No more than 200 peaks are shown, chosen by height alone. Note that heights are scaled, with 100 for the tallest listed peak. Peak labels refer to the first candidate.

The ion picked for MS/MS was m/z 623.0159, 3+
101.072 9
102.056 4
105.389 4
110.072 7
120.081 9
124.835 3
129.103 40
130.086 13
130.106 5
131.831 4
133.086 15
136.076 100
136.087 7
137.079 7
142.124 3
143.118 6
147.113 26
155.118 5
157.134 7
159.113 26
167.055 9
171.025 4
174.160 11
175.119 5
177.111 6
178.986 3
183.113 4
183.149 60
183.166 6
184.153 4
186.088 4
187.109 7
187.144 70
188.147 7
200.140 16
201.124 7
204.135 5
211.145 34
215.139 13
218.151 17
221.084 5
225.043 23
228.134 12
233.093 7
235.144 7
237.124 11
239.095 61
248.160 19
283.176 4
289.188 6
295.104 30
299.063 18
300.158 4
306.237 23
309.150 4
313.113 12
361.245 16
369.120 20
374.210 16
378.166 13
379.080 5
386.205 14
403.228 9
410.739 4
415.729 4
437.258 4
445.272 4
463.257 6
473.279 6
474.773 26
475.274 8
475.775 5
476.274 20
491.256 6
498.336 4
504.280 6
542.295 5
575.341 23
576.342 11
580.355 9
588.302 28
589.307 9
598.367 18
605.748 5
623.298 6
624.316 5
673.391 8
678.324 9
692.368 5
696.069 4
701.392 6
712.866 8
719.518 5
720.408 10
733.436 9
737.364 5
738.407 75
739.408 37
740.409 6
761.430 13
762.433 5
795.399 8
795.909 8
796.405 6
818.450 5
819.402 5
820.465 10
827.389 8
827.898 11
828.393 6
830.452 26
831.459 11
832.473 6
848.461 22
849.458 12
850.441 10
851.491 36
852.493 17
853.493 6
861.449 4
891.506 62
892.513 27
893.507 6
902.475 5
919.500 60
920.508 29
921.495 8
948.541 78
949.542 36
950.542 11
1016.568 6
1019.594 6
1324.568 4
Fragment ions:
147.113	y1
248.160	y2
361.245	y3
476.274	y4
575.341	y5
738.407	y6
851.491	y7
948.541	y8
474.773	y8++
598.367	b5
761.430	b6
848.461	b7
919.500	b8
129.103	y1-H2O
130.086	y1-NH3
580.355	b5-H2O
830.452	b7-H2O
415.729	b7-H2O++
902.475	b8-NH3
733.436	a6
820.465	a7
891.506	a8
374.210	internal PLY
378.166	internal YVD
473.279	internal PLYV
588.302	internal PLYVD
701.392	internal PLYVDI
136.076	immonium Y
130.106	y1-H2O iso1
137.079	immonium Y iso1
475.274	y8++ iso1
475.775	y8++ iso2
576.342	y5 iso1
589.307	internal PLYVD iso1
739.408	y6 iso1
740.409	y6 iso2
762.433	b6 iso1
831.459	b7-H2O iso1
849.458	b7 iso1
852.493	y7 iso1
853.493	y7 iso2
892.513	a8 iso1
920.508	b8 iso1
949.542	y8 iso1
950.542	y8 iso2
First choice: LRNLTYSAPLYVDITK
Est. probability: 98%
Modifications: none
Molecular formula: C86H139N21O25
Error: +0.4 ppm
Explained intensity: 53%
Source protein: DNA-directed RNA polymerase II subunit RPB2 (Polr2b, Q8CFI7)
Residues: 115-130
Order not shown by the fragments: L1-T5

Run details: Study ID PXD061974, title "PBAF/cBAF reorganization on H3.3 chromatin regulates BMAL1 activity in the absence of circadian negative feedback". Organism(s): Mus musculus. Sample conditions: material: liver nuclei (MNase-digested chromatin extract); genotype: FLAG-HA-H3.3A heterozygous; treatment: native anti-HA pull-down (bait FLAG-HA-H3.3A nucleosomes); time: CT20; setting: constant darkness after 12 h light-dark entrainment. Digestion protease: trypsin. Mass spectrometer used: Q Exactive HF.